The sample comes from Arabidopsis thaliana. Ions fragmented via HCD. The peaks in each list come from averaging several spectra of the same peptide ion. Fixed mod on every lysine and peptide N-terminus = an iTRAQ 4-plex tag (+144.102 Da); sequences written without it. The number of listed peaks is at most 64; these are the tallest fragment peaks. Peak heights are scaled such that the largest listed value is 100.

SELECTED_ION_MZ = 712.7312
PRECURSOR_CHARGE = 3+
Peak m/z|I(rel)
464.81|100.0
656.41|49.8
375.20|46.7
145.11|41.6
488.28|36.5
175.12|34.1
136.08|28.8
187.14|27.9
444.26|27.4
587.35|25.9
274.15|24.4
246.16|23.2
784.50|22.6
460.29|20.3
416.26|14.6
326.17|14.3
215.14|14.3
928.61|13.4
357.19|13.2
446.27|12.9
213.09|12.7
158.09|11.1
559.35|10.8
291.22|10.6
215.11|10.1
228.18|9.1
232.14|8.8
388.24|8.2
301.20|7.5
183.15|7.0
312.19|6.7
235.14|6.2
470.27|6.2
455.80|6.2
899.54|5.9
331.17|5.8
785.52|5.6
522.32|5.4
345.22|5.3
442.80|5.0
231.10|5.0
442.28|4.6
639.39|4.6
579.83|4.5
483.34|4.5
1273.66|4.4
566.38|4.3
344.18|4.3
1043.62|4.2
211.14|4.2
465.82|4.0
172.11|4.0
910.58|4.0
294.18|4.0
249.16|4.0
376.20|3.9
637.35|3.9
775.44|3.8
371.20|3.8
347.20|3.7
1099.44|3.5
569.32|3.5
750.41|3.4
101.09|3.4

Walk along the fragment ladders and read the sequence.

In neutral form, the 3+ precursor at m/z 712.7312 has a mass of 2135.172 Da.

The y series goes from the C-terminus, and its starting value is water plus a proton (19.018):
y1 175.12: +156.10 = R
y2 232.14: +57.02 = G
y3 345.22: +113.08 = L/I
y4 446.27: +101.05 = T
y5 559.35: +113.08 = L/I
y6 656.41: +97.06 = P
y7 928.61: +272.20 = K(+144.10)
Going from the last y ion to the whole peptide (MH+): 1207.57 = a gap, left open

With a proton (1.007) as the starting point, the b ladder from the N-terminus reads:
b1 274.15: +273.14 = E with the terminal +144.10
b2 375.20: +101.05 = T
b3 488.28: +113.08 = L/I
b4 587.35: +99.07 = V
b5 750.41: +163.06 = Y

Between the cleavages of b 750.41 and y 928.61, by the precursor mass: 458.17 = a gap, left open

Reading, N- to C-terminus: ETLVY(458.17 Da)KPLTLGR (unresolved stretches are given as masses). Each L may be isoleucine.

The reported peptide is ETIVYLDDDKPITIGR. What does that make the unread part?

The gap of 458.17 is LDDD, calculated 458.165.
Total: 2135.172 Da calculated, 2135.172 Da from the precursor.

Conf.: 0.99
Labelled peaks: 175.12 -> y1, 232.14 -> y2, 345.22 -> y3, 446.27 -> y4, 559.35 -> y5, 656.41 -> y6, 928.61 -> y7, 464.81 -> y7 2+, 522.32 -> y8 2+, 579.83 -> y9 2+, 637.35 -> y10 2+, 274.15 -> b1, 375.20 -> b2, 488.28 -> b3, 587.35 -> b4, 750.41 -> b5, 158.09 -> y1-NH3, 215.11 -> y2-NH3, 639.39 -> y6-NH3, 455.80 -> y7-H2O 2+, 357.19 -> b2-H2O, 470.27 -> b3-H2O, 246.16 -> a1, 347.20 -> a2, 460.29 -> a3, 183.15 -> int(PI-CO), 187.14 -> int(TI-CO), 211.14 -> int(PI), 215.14 -> int(TI), 294.18 -> int(PIT-H2O), 312.19 -> int(PIT), 483.34 -> int(KPI), 136.08 -> imm. Y, 145.11 -> whole tag, 376.20 -> b2 isotope